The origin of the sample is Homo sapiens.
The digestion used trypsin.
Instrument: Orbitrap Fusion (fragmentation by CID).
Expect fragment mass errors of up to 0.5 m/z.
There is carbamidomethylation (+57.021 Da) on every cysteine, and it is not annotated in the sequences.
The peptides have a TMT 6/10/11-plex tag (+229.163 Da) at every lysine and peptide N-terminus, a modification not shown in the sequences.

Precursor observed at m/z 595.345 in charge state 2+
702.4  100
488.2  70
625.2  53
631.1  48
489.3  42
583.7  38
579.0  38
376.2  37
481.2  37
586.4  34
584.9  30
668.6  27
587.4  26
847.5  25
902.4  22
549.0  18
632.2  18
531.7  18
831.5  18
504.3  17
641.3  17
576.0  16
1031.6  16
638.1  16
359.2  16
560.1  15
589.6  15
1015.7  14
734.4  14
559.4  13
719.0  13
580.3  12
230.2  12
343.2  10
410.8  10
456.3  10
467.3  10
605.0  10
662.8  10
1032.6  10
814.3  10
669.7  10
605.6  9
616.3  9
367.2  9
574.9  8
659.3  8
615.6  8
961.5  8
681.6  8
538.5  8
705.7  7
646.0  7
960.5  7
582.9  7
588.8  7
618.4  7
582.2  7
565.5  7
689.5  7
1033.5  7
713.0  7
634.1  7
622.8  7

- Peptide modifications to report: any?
  No reportable modification.

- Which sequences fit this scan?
  LIMDEALR - high, 99%

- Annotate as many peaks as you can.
  359.2 is y3 | 488.2 is y4 | 734.4 is y6 | 847.5 is y7 | 343.2 is b1 | 456.3 is b2 | 587.4 is b3 | 702.4 is b4 | 831.5 is b5 | 902.4 is b6 | 1015.7 is b7 | 559.4 is a3 | 586.4 is prec-18^2+

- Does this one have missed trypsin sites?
  There are none.

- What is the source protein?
  Kelch-like protein 25 (KLHL25, Q9H0H3), residues 264 to 271.